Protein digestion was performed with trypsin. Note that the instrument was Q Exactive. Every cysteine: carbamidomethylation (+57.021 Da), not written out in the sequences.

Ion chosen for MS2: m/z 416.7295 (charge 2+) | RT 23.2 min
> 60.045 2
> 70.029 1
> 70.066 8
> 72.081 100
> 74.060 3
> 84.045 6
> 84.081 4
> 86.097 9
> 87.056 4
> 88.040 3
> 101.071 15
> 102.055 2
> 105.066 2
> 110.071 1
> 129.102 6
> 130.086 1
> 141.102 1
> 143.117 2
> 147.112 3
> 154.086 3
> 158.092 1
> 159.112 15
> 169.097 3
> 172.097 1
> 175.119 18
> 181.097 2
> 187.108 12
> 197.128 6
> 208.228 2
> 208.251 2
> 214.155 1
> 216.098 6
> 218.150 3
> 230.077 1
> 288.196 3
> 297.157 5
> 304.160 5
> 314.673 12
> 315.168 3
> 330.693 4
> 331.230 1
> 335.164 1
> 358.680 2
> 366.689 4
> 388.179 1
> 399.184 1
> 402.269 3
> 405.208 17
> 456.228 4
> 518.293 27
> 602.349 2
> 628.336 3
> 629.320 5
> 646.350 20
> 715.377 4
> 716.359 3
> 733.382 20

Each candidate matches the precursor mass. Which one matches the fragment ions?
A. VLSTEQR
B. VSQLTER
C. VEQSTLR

Option B. Matched b and y ion counts: 2 for A, 8 for B and 2 for C.

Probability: 99%
What each peak is:
m/z 175.119: y1 +R
m/z 304.160: y2 +E
m/z 405.208: y3 +T
m/z 518.293: y4 +L
m/z 646.350: y5 +Q
m/z 733.382: y6 +S
m/z 187.108: b2 +VS
m/z 315.168: b3 +Q
m/z 158.092: y1-17
m/z 388.179: y3-17
m/z 628.336: y5-18
m/z 629.320: y5-17
m/z 314.673: y5-18^2
m/z 715.377: y6-18
m/z 716.359: y6-17
m/z 358.680: y6-17^2
m/z 169.097: b2-18
m/z 297.157: b3-18
m/z 159.112: a2
m/z 216.098: internal SQ
m/z 60.045: imm(S)
m/z 72.081: imm(V)
m/z 74.060: imm(T)
m/z 84.045: imm(E-18)
m/z 86.097: imm(L/I)
m/z 101.071: imm(Q)
m/z 102.055: imm(E)